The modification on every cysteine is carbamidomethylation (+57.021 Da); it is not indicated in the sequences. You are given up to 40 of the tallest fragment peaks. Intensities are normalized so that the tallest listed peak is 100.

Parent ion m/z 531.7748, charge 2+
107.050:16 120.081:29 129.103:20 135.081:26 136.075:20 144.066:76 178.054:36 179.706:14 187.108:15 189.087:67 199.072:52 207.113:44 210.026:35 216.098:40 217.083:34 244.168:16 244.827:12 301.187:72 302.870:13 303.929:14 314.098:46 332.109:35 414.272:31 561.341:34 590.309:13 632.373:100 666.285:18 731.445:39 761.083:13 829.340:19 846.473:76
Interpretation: DTDVAFIGPK
ID confidence: 99%
Competing matches: none
PTMs: none
Monoisotopic mass: 1061.5393 Da
Precursor mass error: -4.0 ppm
Explained intensity: 61%
Backbone bonds with an ion: 7 of 9
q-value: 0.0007
Observed mass: 1061.535 Da
Peak labels: F immonium 120.081; y1-H2O 129.103; a2 189.087; b2-H2O 199.072; b2 217.083; y2 244.168; y3 301.187; b3-H2O 314.098; b3 332.109; y4 414.272; y5 561.341; y6 632.373; y7 731.445; y8 846.473

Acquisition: Cleavage enzyme: trypsin. For these measurements the instrument was Q Exactive and fragmentation was done by HCD.